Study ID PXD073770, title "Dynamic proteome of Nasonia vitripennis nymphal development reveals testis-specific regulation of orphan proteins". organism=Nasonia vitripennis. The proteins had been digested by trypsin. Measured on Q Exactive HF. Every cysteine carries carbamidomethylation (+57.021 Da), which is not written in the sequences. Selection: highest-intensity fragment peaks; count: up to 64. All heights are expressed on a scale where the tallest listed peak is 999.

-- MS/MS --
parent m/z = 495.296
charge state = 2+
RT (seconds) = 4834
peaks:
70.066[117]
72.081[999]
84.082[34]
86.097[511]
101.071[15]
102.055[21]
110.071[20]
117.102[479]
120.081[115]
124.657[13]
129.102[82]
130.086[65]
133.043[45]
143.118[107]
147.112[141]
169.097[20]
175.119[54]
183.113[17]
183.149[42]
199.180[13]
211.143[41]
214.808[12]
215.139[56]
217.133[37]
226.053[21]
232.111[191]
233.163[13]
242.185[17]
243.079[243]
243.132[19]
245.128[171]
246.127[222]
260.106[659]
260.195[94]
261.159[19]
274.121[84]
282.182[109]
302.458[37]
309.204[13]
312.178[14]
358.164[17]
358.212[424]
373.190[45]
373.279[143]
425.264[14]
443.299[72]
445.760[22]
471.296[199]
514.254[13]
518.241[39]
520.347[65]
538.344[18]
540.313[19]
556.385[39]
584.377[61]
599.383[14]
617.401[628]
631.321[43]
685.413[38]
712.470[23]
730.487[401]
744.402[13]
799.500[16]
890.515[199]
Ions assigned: 147.112 -> y1 +K, 260.195 -> y2 +L, 373.279 -> y3 +L, 520.347 -> y4 +F, 617.401 -> y5 +P, 309.204 -> y5++, 730.487 -> y6 +L, 890.515 -> y7 +C, 445.760 -> y7++, 260.106 -> b2 +VC, 373.190 -> b3 +L, 129.102 -> y1-H2O, 130.086 -> y1-NH3, 242.185 -> y2-H2O, 232.111 -> a2, 183.149 -> int(LP-CO), 211.143 -> int(LP), 217.133 -> int(PF-CO), 233.163 -> int(FL-CO), 245.128 -> int(PF), 246.127 -> int(CL-CO), 261.159 -> int(FL), 274.121 -> int(CL), 358.212 -> int(LPF), 471.296 -> int(LPFL), 518.241 -> int(CLPF), 70.066 -> immonium P, 72.081 -> immonium V, 84.082 -> immonium K-NH3, 86.097 -> immonium L/I, 120.081 -> immonium F, 133.043 -> immonium C(cam)
Sequences that fit:
- VCLPFLLK | near certain
Modifications: only the fixed ones
Formula: C48H80N10O10S
Monoisotopic mass: 988.5780 Da
Intensity explained: 78%
Bond coverage: 7 of 7
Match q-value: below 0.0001
Protein match: Hydroxysteroid dehydrogenase-like protein 2 (100117097, A0A7M7G8R7)
Protein's organism: Nasonia vitripennis
Measured neutral mass: 988.577 Da